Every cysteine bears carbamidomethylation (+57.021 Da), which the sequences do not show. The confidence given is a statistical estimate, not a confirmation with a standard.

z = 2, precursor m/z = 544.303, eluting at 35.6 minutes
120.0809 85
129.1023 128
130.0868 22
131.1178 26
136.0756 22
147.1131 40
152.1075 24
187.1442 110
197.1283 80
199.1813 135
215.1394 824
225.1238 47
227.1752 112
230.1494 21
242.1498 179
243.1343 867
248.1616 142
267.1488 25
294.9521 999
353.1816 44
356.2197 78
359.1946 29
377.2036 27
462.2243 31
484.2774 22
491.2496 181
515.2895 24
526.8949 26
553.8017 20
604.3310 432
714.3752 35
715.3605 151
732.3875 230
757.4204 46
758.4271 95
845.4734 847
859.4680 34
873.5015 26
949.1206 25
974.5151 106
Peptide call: LQ[Deamidated]LQLNETK
Assignment confidence: 99%
Other possibilities: none
PTMs: deamidation on Q2; Elemental formula: C47H82N12O17; Explained intensity: 69%; Backbone bonds with an ion: 8 of 8; From protein: Inactive phospholipase D5 (PLD5, Q8N7P1); Location: 297-305
Peak assignments:
| m/z | ion |
|---|---|
| 129.1023 | y1-H2O |
| 130.0868 | y1-NH3 |
| 147.1131 | y1 |
| 215.1394 | a2 |
| 225.1238 | b2-H2O |
| 230.1494 | y2-H2O |
| 242.1498 | LQ internal |
| 243.1343 | b2 |
| 248.1616 | y2 |
| 356.2197 | b3 |
| 359.1946 | y3-H2O |
| 377.2036 | y3 |
| 484.2774 | b4 |
| 491.2496 | y4 |
| 604.3310 | y5 |
| 714.3752 | y6-H2O |
| 715.3605 | y6-NH3 |
| 732.3875 | y6 |
| 845.4734 | y7 |
| 974.5151 | y8 |

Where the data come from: organism=Homo sapiens. The proteins underwent trypsin digestion. The experiment used HCD for fragmentation.